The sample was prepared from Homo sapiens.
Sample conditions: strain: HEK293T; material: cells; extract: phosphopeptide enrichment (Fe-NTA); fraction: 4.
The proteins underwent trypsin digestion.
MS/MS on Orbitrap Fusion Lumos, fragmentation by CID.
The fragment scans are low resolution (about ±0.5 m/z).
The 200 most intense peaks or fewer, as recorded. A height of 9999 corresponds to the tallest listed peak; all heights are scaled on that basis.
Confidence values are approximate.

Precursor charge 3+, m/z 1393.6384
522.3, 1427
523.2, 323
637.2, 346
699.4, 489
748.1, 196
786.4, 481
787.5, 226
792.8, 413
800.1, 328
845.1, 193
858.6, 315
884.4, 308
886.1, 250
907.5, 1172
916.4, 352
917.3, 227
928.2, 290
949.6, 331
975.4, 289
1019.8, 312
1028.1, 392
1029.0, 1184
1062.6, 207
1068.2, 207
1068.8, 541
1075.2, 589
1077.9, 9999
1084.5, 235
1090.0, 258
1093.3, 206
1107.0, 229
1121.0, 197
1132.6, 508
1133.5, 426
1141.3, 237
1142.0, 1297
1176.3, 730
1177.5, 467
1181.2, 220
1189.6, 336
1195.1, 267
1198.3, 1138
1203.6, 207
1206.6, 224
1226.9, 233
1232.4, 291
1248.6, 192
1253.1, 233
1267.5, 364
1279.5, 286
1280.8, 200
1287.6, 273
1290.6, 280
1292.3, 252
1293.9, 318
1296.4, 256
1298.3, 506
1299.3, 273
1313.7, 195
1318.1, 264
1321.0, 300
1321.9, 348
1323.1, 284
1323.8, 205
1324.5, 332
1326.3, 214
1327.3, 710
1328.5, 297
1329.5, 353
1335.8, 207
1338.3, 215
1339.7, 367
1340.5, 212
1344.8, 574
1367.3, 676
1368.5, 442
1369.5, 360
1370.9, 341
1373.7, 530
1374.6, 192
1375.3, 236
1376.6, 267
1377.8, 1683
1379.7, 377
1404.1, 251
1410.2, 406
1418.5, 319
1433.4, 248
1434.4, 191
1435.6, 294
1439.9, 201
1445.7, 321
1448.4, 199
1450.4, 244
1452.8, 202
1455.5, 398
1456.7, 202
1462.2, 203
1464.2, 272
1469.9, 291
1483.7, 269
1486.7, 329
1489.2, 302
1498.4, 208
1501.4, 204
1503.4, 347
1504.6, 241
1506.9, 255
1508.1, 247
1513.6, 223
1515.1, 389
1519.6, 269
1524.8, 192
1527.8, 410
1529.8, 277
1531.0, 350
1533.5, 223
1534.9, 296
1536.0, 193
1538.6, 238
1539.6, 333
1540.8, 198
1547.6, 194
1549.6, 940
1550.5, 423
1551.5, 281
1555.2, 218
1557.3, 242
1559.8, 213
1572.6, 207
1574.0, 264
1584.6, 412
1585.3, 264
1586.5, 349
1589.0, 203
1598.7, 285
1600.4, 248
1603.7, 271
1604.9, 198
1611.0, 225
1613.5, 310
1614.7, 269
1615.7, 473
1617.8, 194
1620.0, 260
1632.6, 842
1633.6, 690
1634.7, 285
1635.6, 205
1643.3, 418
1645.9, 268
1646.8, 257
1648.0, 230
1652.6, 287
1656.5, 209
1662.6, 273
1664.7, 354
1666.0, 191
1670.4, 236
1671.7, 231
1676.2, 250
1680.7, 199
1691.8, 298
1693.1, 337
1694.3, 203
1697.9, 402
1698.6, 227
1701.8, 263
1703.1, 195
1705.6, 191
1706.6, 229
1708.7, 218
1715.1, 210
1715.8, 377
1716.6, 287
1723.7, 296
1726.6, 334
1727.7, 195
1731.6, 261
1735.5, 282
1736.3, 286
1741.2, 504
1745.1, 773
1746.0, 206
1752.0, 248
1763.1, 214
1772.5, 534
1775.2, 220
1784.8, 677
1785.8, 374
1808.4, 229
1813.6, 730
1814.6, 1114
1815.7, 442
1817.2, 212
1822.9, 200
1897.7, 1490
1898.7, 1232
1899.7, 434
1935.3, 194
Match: [TMT6plex]-NLELSPEGEEQESLLQPDQPS[Phospho]PEFTFQYDPSYR (0.98)
Modifications: a TMT 6/10/11-plex tag on the N-terminus and phosphorylation on S21; Theoretical neutral mass: 4177.8884 Da; Precursor error: +1.2 ppm; Bonds covered: 11 of 32; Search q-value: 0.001; Protein match: G-protein coupled receptor-associated sorting protein 2 (GPRASP2, Q96D09); Taxon: Homo sapiens; Precursor neutral mass: 4177.893 Da; Residues whose order the peaks leave open: N1-E9, E10-Q11, E12-L15, D18-Q19, P20-S21, P22-F24, T25-F26, Y28-D29, P30-R33
Labelled peaks: y17^2+ = 1077.9; y23-H3PO4^2+ = 1377.8; b15 = 1897.7; y4 = 522.3; b15 isotope = 1898.7; y16^2+ = 1029.0; y14^2+ = 907.5; b9 = 1198.3; y12 = 1549.6; y9 = 1176.3; y14 = 1813.6; y12 isotope = 1550.5; b11 = 1455.5; y6 = 800.1; y4 isotope = 523.2; y7 = 928.2